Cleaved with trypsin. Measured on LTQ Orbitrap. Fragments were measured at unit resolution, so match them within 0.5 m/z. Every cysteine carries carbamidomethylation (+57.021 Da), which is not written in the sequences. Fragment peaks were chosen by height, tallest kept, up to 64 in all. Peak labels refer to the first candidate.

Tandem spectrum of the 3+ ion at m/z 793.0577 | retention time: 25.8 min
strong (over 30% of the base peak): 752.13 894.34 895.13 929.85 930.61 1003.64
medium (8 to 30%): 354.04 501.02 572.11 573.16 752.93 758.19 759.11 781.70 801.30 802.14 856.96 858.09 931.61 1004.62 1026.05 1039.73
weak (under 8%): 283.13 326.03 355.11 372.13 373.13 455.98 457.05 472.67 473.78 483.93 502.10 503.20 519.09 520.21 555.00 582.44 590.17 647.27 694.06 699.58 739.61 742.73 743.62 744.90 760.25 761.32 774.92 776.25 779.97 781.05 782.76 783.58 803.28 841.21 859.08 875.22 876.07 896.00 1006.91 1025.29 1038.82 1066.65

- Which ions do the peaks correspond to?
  {"582.44": "y10²⁺", "752.13": "y13²⁺", "801.30": "y14²⁺", "894.34": "y15²⁺", "929.85": "y16²⁺", "1003.64": "y17²⁺", "372.13": "b4", "519.09": "b5", "590.17": "b6", "776.25": "b7", "283.13": "b3-H2O", "354.04": "b4-H2O", "572.11": "b6-H2O", "501.02": "y9²⁺ or b5-H2O", "758.19": "b7-H2O or b14-NH3²⁺"}

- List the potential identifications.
  * EGNAFAWVPIEYGPLRTDRAD (0.99)

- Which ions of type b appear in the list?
  b4, b5, b6 and b7.

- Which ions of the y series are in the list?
  y10, y13, y14, y15, y16 and y17.

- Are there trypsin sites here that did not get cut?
  The chain stayed uncut after R16 and R19, which makes 2.